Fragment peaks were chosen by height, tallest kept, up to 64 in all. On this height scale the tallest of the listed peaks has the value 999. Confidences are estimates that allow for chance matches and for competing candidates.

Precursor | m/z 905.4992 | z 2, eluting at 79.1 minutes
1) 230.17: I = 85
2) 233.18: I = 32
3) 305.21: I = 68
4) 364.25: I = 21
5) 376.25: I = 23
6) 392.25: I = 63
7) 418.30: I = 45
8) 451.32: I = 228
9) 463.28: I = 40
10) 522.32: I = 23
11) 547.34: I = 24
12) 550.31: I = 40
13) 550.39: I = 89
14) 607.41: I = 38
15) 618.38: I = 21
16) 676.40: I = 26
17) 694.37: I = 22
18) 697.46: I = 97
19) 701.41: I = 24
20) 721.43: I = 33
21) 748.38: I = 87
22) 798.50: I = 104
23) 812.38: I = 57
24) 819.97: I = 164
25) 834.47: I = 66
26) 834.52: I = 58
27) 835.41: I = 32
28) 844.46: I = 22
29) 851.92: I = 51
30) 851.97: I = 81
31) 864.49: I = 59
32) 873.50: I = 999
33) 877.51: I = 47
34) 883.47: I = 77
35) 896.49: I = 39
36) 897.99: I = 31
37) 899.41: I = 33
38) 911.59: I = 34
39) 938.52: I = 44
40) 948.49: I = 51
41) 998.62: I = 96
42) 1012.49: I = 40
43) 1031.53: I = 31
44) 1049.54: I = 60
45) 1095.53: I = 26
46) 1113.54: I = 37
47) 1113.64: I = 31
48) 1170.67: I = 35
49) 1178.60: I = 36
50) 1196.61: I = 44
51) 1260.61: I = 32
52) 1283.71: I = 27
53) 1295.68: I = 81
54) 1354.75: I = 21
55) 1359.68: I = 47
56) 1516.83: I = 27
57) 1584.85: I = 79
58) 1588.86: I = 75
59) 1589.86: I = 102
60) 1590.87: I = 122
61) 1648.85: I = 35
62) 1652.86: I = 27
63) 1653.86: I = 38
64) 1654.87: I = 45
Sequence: [TMTpro]-SASM[Oxidation]DSLTFVK[TMTpro]
Match probability: 0.99
Modified residues: a TMTpro tag on the N-terminus, oxidation on M4 and a TMTpro tag on K11 | Formula: C67[13C]14H134N14[15N]4O25S | Calculated mass: 1808.9839 Da | Error: -0.0 ppm | Backbone bonds with an ion: 10 of 10 | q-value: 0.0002 | From protein: Carnitine O-acetyltransferase (CRAT, P43155) | Position in protein: 470-480 | Neutral mass: 1808.984 Da
Annotated peaks:
1) 230.17: I = 85 <?>
2) 233.18: I = 32 <?>
3) 305.21: I = 68 <tag ion>
4) 364.25: I = 21 <a1>
5) 376.25: I = 23 <?>
6) 392.25: I = 63 <b1>
7) 418.30: I = 45 <?>
8) 451.32: I = 228 <y1>
9) 463.28: I = 40 <b2>
10) 522.32: I = 23 <a3>
11) 547.34: I = 24 <?>
12) 550.31: I = 40 <b3>
13) 550.39: I = 89 <y2>
14) 607.41: I = 38 <?>
15) 618.38: I = 21 <?>
16) 676.40: I = 26 <?>
17) 694.37: I = 22 <?>
18) 697.46: I = 97 <y3>
19) 701.41: I = 24 <?>
20) 721.43: I = 33 <?>
21) 748.38: I = 87 <b5-CH4SO>
22) 798.50: I = 104 <y4>
23) 812.38: I = 57 <b5>
24) 819.97: I = 164 <?>
25) 834.47: I = 66 <?>
26) 834.52: I = 58 <?>
27) 835.41: I = 32 <b6-CH4SO>
28) 844.46: I = 22 <?>
29) 851.92: I = 51 <?>
30) 851.97: I = 81 <?>
31) 864.49: I = 59 <?>
32) 873.50: I = 999 <p-CH4SO^2>
33) 877.51: I = 47 <?>
34) 883.47: I = 77 <?>
35) 896.49: I = 39 <p-H2O^2>
36) 897.99: I = 31 <?>
37) 899.41: I = 33 <b6>
38) 911.59: I = 34 <y5>
39) 938.52: I = 44 <?>
40) 948.49: I = 51 <b7-CH4SO>
41) 998.62: I = 96 <y6>
42) 1012.49: I = 40 <b7>
43) 1031.53: I = 31 <?>
44) 1049.54: I = 60 <b8-CH4SO>
45) 1095.53: I = 26 <b8-H2O>
46) 1113.54: I = 37 <b8>
47) 1113.64: I = 31 <y7>
48) 1170.67: I = 35 <?>
49) 1178.60: I = 36 <?>
50) 1196.61: I = 44 <b9-CH4SO>
51) 1260.61: I = 32 <b9>
52) 1283.71: I = 27 <y9-CH4SO>
53) 1295.68: I = 81 <b10-CH4SO>
54) 1354.75: I = 21 <y10-CH4SO>
55) 1359.68: I = 47 <b10>
56) 1516.83: I = 27 <?>
57) 1584.85: I = 79 <?>
58) 1588.86: I = 75 <?>
59) 1589.86: I = 102 <?>
60) 1590.87: I = 122 <?>
61) 1648.85: I = 35 <?>
62) 1652.86: I = 27 <?>
63) 1653.86: I = 38 <?>
64) 1654.87: I = 45 <?>

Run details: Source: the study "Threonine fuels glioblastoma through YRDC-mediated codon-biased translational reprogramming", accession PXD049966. The sample under study is from Homo sapiens. Sample conditions: strain: GSC456; material: glioblastoma stem cells; health: glioblastoma; fraction: 04. The peptides result from digestion with trypsin. Fragment spectra were generated by HCD and measured on Orbitrap Fusion Lumos.